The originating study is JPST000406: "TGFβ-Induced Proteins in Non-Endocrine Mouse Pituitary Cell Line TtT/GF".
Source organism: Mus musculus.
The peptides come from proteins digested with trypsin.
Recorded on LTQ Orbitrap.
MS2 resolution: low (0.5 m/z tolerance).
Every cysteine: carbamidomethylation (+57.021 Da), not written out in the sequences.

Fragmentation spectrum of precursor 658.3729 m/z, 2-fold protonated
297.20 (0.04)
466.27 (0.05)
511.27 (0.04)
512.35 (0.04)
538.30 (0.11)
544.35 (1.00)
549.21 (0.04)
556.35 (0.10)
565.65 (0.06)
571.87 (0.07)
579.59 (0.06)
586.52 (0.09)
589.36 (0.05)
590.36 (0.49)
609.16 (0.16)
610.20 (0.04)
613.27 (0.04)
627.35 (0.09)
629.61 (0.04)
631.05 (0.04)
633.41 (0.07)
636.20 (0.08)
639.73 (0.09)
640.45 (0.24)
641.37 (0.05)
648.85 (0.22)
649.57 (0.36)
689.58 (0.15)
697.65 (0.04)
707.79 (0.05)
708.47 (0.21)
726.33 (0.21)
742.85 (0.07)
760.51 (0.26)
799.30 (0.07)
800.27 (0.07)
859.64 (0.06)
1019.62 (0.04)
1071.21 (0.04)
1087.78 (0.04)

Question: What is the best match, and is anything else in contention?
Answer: EVPMVAVPPVGSK[+6.0201]
Confidence: 99%

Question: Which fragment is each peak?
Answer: 544.35 -> y11++; 590.36 -> y6; 649.57 -> precursor-H2O++; 760.51 -> y8; 708.47 -> b7-H2O; 726.33 -> b7; 689.58 -> y7; 538.30 -> b5-H2O; 556.35 -> b5; 627.35 -> b6; 859.64 -> y9; 1019.62 -> b10; 1087.78 -> y11; 297.20 -> y3

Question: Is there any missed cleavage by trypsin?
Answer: The peptide contains none.